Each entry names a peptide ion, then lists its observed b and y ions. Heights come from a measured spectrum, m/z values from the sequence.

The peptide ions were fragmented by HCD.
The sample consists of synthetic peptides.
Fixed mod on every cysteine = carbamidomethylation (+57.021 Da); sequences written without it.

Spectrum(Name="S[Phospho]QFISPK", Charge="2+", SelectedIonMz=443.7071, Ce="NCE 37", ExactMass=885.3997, msms={
    147.113: (25, "y1"),
    244.166: (100, "y2"),
    296.064: (3, "b2"),
    331.198: (75, "y3"),
    443.133: (2, "b3"),
    444.282: (23, "y4"),
    591.350: (30, "y5"),
    719.409: (1, "y6")
})

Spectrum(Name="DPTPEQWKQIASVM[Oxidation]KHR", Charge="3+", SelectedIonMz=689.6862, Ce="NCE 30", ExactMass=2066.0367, msms={
    175.119: (12, "y1"),
    213.087: (25, "b2"),
    294.158: (2, "y4^2"),
    312.178: (12, "y2"),
    314.135: (37, "b3"),
    343.692: (2, "y5^2"),
    387.208: (4, "y6^2"),
    422.727: (4, "y7^2"),
    440.273: (6, "y3"),
    479.269: (2, "y8^2"),
    540.230: (1, "b5"),
    543.298: (4, "y9^2"),
    555.764: (3, "b9^2"),
    587.308: (8, "y4"),
    607.345: (5, "y10^2"),
    612.306: (2, "b10^2"),
    686.377: (6, "y5"),
    700.385: (7, "y11^2"),
    764.414: (10, "y12^2"),
    773.409: (18, "y6"),
    828.936: (8, "y13^2"),
    844.446: (23, "y7"),
    854.368: (3, "b7"),
    877.462: (100, "y14^2"),
    927.986: (17, "y15^2"),
    957.530: (9, "y8"),
    982.463: (2, "b8"),
    1085.588: (10, "y9"),
    1110.521: (2, "b9"),
    1213.683: (4, "y10"),
    1399.763: (2, "y11")
})

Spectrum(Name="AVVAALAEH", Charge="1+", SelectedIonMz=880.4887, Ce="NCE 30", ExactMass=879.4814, msms={
    156.077: (50, "y1"),
    270.181: (24, "b3"),
    285.119: (29, "y2"),
    341.218: (47, "b4"),
    356.156: (55, "y3"),
    412.255: (100, "b5"),
    469.241: (41, "y4"),
    525.340: (57, "b6"),
    540.278: (23, "y5"),
    596.377: (39, "b7"),
    611.315: (28, "y6"),
    725.419: (13, "b8")
})

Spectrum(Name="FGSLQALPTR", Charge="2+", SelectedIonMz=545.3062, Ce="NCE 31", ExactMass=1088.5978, msms={
    175.119: (8, "y1"),
    205.097: (27, "b2"),
    276.167: (3, "y2"),
    292.129: (45, "b3"),
    343.203: (4, "y6^2"),
    373.219: (80, "y3"),
    399.745: (3, "y7^2"),
    405.213: (5, "b4"),
    486.303: (41, "y4"),
    533.272: (3, "b5"),
    557.341: (100, "y5"),
    604.309: (3, "b6"),
    685.399: (85, "y6"),
    717.393: (1, "b7"),
    798.483: (17, "y7"),
    885.515: (14, "y8"),
    942.537: (18, "y9")
})

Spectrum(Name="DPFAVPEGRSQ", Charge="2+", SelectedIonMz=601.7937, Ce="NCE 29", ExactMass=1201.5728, msms={
    147.076: (1, "y1"),
    213.087: (5, "b2"),
    337.167: (4, "y6^2"),
    360.155: (20, "b3"),
    386.701: (1, "y7^2"),
    431.193: (47, "b4"),
    447.231: (5, "y4"),
    485.243: (1, "b9^2"),
    530.261: (24, "b5"),
    576.274: (1, "y5"),
    673.326: (100, "y6"),
    772.395: (17, "y7"),
    843.432: (11, "y8"),
    990.500: (4, "y9")
})

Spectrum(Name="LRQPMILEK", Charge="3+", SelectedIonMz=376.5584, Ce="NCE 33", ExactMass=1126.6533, msms={
    147.113: (43, "y1"),
    199.629: (7, "b3^2"),
    248.156: (5, "b4^2"),
    270.192: (23, "b2"),
    276.155: (23, "y2"),
    389.239: (29, "y3"),
    398.251: (100, "b3"),
    502.324: (20, "y4"),
    626.344: (20, "b5"),
    633.364: (5, "y5"),
    739.428: (3, "b6")
})

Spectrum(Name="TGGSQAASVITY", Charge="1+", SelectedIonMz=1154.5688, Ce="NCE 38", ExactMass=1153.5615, msms={
    159.076: (26, "b2"),
    216.098: (100, "b3"),
    283.129: (8, "y2"),
    303.130: (35, "b4"),
    431.188: (26, "b5"),
    502.226: (34, "b6"),
    573.263: (12, "b7"),
    660.295: (11, "b8")
})

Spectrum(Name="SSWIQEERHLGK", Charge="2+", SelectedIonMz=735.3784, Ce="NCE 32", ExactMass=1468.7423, msms={
    147.113: (13, "y1"),
    175.071: (6, "b2"),
    204.134: (43, "y2"),
    317.218: (25, "y3"),
    361.151: (58, "b3"),
    454.277: (13, "y4"),
    474.235: (14, "b4"),
    498.765: (16, "y8^2"),
    508.743: (3, "b8^2"),
    555.307: (26, "y9^2"),
    577.273: (38, "b9^2"),
    602.293: (2, "b5"),
    610.378: (23, "y5"),
    633.815: (13, "b10^2"),
    648.346: (39, "y10^2"),
    662.326: (19, "b11^2"),
    691.862: (14, "y11^2"),
    731.336: (3, "b6"),
    739.421: (32, "y6"),
    860.378: (2, "b7"),
    868.464: (56, "y7"),
    996.522: (100, "y8"),
    1016.480: (27, "b8"),
    1109.606: (49, "y9"),
    1153.538: (29, "b9"),
    1266.623: (15, "b10"),
    1295.686: (5, "y10"),
    1323.644: (4, "b11")
})

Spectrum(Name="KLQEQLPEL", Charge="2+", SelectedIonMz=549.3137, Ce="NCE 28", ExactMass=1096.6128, msms={
    132.102: (16, "y1"),
    242.186: (2, "b2"),
    261.145: (4, "y2"),
    314.177: (5, "b5^2"),
    358.197: (86, "y3"),
    370.245: (6, "b3"),
    370.719: (3, "b6^2"),
    419.245: (2, "b7^2"),
    471.281: (7, "y4"),
    627.346: (18, "b5"),
    740.430: (100, "b6"),
    837.483: (2, "b7"),
    966.525: (31, "b8")
})

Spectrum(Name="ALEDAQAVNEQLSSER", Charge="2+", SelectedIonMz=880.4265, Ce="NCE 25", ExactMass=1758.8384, msms={
    175.119: (9, "y1"),
    185.128: (29, "b2"),
    304.162: (6, "y2"),
    314.171: (11, "b3"),
    391.194: (23, "y3"),
    429.198: (22, "b4"),
    478.226: (51, "y4"),
    500.235: (30, "b5"),
    591.310: (24, "y5"),
    628.294: (29, "b6"),
    630.813: (4, "y11^2"),
    666.331: (4, "y12^2"),
    699.331: (38, "b7"),
    719.368: (23, "y6"),
    723.845: (2, "y13^2"),
    788.366: (9, "y14^2"),
    798.399: (24, "b8"),
    844.908: (2, "y15^2"),
    848.411: (20, "y7"),
    912.442: (3, "b9"),
    962.454: (100, "y8"),
    1041.485: (6, "b10"),
    1061.522: (62, "y9"),
    1132.559: (75, "y10"),
    1169.543: (4, "b11"),
    1260.618: (34, "y11"),
    1282.627: (6, "b12"),
    1331.655: (12, "y12"),
    1369.659: (2, "b13"),
    1446.682: (12, "y13"),
    1575.724: (5, "y14")
})

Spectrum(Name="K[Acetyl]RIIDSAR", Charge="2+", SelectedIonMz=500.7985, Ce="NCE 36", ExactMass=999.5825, msms={
    175.119: (55, "y1"),
    246.156: (5, "y2"),
    327.214: (12, "b2"),
    333.188: (95, "y3"),
    334.708: (2, "b5^2"),
    415.746: (4, "y7^2"),
    440.298: (7, "b3"),
    448.215: (14, "y4"),
    553.382: (10, "b4"),
    561.299: (23, "y5"),
    668.409: (100, "b5"),
    674.383: (41, "y6"),
    755.441: (19, "b6"),
    826.478: (19, "b7")
})